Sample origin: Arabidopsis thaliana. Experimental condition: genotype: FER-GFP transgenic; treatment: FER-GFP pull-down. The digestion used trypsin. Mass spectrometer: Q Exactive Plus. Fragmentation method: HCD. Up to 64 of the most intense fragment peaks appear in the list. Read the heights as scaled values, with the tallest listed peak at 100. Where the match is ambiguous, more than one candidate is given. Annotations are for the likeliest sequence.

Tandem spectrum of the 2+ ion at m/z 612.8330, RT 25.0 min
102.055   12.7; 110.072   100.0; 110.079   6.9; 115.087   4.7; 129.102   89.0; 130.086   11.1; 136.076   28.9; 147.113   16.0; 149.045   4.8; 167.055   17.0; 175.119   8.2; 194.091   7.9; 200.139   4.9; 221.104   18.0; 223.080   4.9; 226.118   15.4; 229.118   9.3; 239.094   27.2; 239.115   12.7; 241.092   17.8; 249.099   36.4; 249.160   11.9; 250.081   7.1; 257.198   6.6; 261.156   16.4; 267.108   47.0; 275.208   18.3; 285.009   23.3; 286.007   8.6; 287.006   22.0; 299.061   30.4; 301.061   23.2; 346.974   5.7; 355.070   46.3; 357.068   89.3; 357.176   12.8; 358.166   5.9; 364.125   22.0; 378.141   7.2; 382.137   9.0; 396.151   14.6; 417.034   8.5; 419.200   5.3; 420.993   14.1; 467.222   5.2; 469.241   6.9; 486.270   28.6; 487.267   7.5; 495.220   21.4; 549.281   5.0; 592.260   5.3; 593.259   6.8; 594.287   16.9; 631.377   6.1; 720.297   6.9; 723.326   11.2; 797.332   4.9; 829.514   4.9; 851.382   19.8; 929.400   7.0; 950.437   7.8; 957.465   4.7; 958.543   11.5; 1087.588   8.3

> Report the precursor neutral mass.
Evaluating 2 × (m/z − 1.00728) gives 1223.651 Da.

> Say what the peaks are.
110.072 is imm H, 129.102 is y1-H2O, 267.108 is b2, 249.099 is b2-H2O, 495.220 is b4, 851.382 is b7, 275.208 is y2, 594.287 is b5, 147.113 is y1, 396.151 is b3, 357.176 is int. VEQ, 239.115 is a2, 102.055 is imm E, 723.326 is b6, 130.086 is y1-NH3, 1087.588 is y9, 378.141 is b3-H2O, 257.198 is y2-H2O, 631.377 is y5, 467.222 is b8-NH3++, 829.514 is y7

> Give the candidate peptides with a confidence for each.
HEEVVEQVKK
Conf.: firm, 99%

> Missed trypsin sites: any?
Cleavage did not occur after K9; the total is 1.

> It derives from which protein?
Probable mitochondrial-processing peptidase subunit beta, mitochondrial (MPPbeta, Q42290), residues 289 to 298 (other genes whose proteins hold it: 1).

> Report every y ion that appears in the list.
y1, y2, y5, y7 and y9.